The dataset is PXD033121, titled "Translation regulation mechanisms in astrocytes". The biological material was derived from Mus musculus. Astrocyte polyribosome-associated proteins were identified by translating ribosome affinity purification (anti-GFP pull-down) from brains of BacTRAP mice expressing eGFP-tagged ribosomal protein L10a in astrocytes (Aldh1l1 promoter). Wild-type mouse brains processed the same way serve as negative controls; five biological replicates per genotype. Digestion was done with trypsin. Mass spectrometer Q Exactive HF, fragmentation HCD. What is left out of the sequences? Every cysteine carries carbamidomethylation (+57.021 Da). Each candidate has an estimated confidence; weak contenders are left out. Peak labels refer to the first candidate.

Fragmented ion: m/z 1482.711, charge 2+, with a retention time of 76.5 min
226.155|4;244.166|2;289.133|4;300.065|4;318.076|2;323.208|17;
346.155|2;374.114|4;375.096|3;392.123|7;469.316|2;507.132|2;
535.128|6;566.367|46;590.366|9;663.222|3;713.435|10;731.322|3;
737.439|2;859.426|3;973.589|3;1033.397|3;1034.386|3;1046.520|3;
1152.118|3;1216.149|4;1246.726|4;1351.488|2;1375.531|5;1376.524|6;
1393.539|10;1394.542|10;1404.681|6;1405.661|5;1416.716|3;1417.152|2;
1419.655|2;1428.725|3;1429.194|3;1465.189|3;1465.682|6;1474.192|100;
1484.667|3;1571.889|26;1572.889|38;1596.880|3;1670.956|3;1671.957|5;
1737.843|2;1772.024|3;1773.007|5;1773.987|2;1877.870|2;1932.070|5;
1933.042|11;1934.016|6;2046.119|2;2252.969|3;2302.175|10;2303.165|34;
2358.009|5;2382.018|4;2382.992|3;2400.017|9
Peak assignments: {"y2 +PK": 244.166, "y4 +PK": 469.316, "y5 +P": 566.367, "y6 +F": 713.435, "y8 +FI": 973.589, "y11 +SSV": 1246.726, "y14 +PEV": 1571.889, "y15 +V": 1670.956, "y20": 2302.175, "b2 +(ac)-DC": 318.076, "b3 +G": 375.096, "b4 +C": 535.128, "b5 +K": 663.222, "b8 +PCI": 1033.397, "b11 +CTV": 1393.539, "y2-18": 226.155, "b2-18": 300.065, "b11-18": 1375.531, "b11-17": 1376.524, "b20-17": 2382.018, "a4": 507.132, "prec-17^2": 1474.192, "int(CK)": 289.133, "int(PPK)": 323.208, "int(GCK)": 346.155, "int(PCICTV)": 731.322, "b11 13C": 1394.542, "y14 13C": 1572.889, "y15 13C": 1671.957}
ID: (ac)-DCGCKPCICTVPEVSSVFIFPPKPK
Match confidence: moderate, 75%
Neutral mass: 2963.407 Da